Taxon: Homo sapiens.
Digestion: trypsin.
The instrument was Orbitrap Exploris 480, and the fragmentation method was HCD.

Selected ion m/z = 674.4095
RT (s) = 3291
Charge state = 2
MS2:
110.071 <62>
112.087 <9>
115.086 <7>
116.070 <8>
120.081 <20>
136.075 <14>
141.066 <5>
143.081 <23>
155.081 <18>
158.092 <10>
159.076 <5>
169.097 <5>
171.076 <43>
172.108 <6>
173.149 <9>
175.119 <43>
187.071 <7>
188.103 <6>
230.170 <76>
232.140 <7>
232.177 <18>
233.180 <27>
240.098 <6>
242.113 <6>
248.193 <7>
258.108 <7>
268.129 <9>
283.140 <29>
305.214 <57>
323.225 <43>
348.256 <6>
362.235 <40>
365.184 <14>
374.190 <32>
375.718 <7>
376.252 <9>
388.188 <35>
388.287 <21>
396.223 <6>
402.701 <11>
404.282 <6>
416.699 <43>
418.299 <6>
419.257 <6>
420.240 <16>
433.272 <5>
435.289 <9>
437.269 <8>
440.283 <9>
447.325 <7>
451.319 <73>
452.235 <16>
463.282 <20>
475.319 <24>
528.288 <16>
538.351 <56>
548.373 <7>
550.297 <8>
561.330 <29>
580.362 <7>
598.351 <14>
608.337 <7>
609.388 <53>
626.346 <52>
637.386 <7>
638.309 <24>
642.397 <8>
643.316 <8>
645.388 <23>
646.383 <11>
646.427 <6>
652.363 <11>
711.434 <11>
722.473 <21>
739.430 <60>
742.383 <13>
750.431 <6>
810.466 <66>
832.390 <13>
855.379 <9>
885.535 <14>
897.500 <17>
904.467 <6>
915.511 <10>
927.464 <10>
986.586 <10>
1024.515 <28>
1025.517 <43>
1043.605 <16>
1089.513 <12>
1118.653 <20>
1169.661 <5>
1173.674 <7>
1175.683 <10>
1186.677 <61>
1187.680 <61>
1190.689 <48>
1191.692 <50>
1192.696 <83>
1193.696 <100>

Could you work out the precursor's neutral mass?
Neutral mass = 2 × (m/z − 1.00728) = 1346.804 Da.

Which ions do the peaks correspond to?
imm(Y) 136.075 | whole tag 305.214 | b1 362.235 | a2 435.289 | y1 451.319 | b2 463.282 | y2 538.351 | a3 598.351 | b3-H2O 608.337 | y3 609.388 | b3 626.346 | a4 711.434 | y4 722.473 | b4 739.430 | b5 810.466 | y5 885.535 | b6 897.500 | y6 986.586

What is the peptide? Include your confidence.
1. [TMTpro]-GTYLASK[TMTpro], 99%

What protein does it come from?
Hydroxysteroid dehydrogenase-like protein 2 (HSDL2, Q6YN16), residues 128 to 134.